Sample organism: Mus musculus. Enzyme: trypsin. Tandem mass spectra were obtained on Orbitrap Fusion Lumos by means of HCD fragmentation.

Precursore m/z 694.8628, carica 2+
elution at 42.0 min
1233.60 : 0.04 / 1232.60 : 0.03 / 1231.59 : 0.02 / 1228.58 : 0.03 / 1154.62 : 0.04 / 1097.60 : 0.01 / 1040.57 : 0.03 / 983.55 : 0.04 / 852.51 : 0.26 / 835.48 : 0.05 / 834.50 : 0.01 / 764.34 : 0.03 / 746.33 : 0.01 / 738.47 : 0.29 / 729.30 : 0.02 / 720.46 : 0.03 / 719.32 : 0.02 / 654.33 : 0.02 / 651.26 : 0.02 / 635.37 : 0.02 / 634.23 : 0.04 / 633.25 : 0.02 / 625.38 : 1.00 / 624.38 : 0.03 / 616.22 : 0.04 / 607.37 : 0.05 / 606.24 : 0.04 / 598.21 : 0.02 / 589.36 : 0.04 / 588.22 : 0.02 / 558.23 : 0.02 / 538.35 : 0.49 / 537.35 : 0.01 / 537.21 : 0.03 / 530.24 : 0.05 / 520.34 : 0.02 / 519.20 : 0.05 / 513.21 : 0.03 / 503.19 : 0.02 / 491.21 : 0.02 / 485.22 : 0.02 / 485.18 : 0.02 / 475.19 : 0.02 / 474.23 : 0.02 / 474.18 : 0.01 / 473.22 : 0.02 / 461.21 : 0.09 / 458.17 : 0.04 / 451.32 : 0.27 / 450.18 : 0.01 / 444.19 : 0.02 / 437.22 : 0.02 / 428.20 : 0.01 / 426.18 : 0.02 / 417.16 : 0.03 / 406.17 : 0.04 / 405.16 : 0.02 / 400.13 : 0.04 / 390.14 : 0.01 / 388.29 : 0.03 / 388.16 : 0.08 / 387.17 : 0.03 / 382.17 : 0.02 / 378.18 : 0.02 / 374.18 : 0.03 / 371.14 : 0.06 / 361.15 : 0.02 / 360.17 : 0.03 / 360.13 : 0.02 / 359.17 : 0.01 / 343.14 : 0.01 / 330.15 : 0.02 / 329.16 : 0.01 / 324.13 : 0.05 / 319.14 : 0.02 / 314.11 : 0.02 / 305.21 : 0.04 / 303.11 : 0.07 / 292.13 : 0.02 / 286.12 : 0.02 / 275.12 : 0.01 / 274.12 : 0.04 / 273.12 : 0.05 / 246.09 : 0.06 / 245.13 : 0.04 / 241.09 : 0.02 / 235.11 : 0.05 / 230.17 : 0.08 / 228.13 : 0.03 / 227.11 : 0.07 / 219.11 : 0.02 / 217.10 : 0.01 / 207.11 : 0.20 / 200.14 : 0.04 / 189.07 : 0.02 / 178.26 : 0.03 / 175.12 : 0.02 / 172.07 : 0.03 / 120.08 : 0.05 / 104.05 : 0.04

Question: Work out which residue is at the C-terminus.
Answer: Lysine, K.

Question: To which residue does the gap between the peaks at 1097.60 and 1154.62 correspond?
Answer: A gap of 57.02 fits glycine (G), residue mass 57.02.

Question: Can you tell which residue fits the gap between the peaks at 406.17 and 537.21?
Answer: Measured gap 131.04 versus residue mass 131.04: a match to methionine (M).

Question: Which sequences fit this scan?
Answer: SFGGGMNLSSK(+304.21)
Confidence: secure, 99%
Alternative assignments: none close

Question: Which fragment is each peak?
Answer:
| m/z | ion |
|---|---|
| 104.05 | immonium M |
| 120.08 | immonium F |
| 172.07 | internal GGG |
| 189.07 | internal GM |
| 200.14 | internal NL-CO |
| 207.11 | a2 |
| 217.10 | b2-H2O |
| 228.13 | internal NL |
| 235.11 | b2 |
| 246.09 | internal MN |
| 274.12 | b3-H2O |
| 292.13 | b3 |
| 303.11 | internal GMN |
| 305.21 | tag ion |
| 319.14 | internal FGGG |
| 359.17 | internal MNL |
| 360.13 | internal GGMN |
| 378.18 | a5 |
| 388.16 | b5-H2O |
| 406.17 | b5 |
| 451.32 | y1 |
| 519.20 | b6-H2O |
| 520.34 | y2-H2O |
| 537.21 | b6 |
| 538.35 | y2 |
| 607.37 | y3-H2O |
| 625.38 | y3 |
| 633.25 | b7-H2O |
| 634.23 | b7-NH3 |
| 651.26 | b7 |
| 720.46 | y4-H2O |
| 738.47 | y4 |
| 746.33 | b8-H2O |
| 764.34 | b8 |
| 834.50 | y5-H2O |
| 835.48 | y5-NH3 |
| 852.51 | y5 |
| 983.55 | y6 |
| 1040.57 | y7 |
| 1097.60 | y8 |
| 1154.62 | y9 |

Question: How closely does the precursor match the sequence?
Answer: By calculation the m/z is 694.8618, which means an error of +1.4 ppm.